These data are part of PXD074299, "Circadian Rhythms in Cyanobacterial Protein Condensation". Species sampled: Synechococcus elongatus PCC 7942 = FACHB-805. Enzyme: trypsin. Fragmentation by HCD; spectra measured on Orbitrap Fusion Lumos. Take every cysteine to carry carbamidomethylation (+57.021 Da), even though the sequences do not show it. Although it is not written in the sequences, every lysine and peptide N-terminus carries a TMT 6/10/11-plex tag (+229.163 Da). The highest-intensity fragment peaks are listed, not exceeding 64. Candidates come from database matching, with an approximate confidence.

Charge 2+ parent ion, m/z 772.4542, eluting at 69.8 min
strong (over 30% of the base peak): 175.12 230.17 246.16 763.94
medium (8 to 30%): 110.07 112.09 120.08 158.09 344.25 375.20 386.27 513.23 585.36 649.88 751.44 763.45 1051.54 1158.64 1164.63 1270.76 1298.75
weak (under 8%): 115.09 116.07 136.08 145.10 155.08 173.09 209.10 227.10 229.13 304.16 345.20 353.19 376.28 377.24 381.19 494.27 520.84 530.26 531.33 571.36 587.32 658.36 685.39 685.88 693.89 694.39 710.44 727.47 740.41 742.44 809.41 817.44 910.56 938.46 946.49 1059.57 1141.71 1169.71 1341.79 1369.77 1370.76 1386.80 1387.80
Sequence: RVLELSLEEAR
Estimated confidence: 99%
Theoretical neutral mass: 1542.8932 Da
Share of listed intensity explained: 60%
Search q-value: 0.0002
Observed mass: 1542.894 Da
Residues whose order the peaks leave open: L5-L7
Fragment annotation: 112.09 = imm(R-NH3), 158.09 = y_1-NH3, 175.12 = y_1, 229.13 = y_2-NH3, 230.17 = intact tag, 246.16 = y_2, 375.20 = y_3, 386.27 = b_1, 520.84 = b_7(2+), 585.36 = b_8(2+), 649.88 = b_9(2+), 710.44 = b_4-NH3, 727.47 = b_4, 763.45 = precursor-H2O(2+), 763.94 = precursor-NH3(2+), 817.44 = y_7, 910.56 = b_6-NH3, 946.49 = y_8, 1059.57 = y_9, 1141.71 = a_8, 1158.64 = y_10, 1169.71 = b_8, 1270.76 = a_9, 1298.75 = b_9